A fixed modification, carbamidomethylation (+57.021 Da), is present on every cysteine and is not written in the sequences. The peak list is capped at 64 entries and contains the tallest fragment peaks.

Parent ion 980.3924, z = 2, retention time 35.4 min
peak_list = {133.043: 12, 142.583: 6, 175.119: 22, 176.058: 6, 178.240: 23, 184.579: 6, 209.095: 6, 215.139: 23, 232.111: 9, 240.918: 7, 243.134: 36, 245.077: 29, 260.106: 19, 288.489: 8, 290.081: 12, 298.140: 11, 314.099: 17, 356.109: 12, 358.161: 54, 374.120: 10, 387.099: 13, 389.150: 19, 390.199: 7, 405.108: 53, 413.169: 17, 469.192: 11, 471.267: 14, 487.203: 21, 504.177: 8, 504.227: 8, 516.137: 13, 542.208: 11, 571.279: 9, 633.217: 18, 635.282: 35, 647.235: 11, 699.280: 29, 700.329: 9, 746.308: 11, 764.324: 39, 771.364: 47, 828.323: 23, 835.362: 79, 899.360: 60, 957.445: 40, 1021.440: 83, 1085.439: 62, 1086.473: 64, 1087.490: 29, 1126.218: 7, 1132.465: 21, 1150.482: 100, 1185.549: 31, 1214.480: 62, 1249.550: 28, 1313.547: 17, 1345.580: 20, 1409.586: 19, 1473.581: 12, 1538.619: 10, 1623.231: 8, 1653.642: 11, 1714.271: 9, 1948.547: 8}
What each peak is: 175.119 y1, 699.280 y5, 828.323 y6, 899.360 y7, 1085.439 y8, 1214.480 y9, 1313.547 y10, 1473.581 y11, 243.134 b2, 358.161 b3, 487.203 b4, 647.235 b5, 746.308 b6, 1132.465 b9, 635.282 y5-CH4SO, 764.324 y6-CH4SO, 835.362 y7-CH4SO, 1021.440 y8-CH4SO, 1150.482 y9-CH4SO, 1249.550 y10-CH4SO, 1409.586 y11-CH4SO, 1538.619 y12-CH4SO, 1653.642 y13-CH4SO, 469.192 b4-H2O, 215.139 a2, 356.109 int(EDE-H2O), 374.120 int(EDE), 387.099 int(DEC-H2O), 389.150 int(ECV), 405.108 int(DEC), 504.177 int(DECV), 133.043 imm(C(cam))
Interpretation: LEDECVEWAETM[Oxidation]M[Oxidation]ER (confident)
Molecular formula: C79H122N20O32S3 | Calculated mass: 1958.7696 Da | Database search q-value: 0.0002 | From protein: 1,4-dihydroxy-2-naphthoyl-CoA synthase (menB, A0A2A6EHD2)

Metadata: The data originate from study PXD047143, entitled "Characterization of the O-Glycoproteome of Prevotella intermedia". The sample was prepared from Prevotella intermedia ATCC 25611 = DSM 20706. Recorded for this sample: strain: ATCC 25611. The digesting enzyme was trypsin. MS/MS on Orbitrap Fusion Lumos, fragmentation by HCD.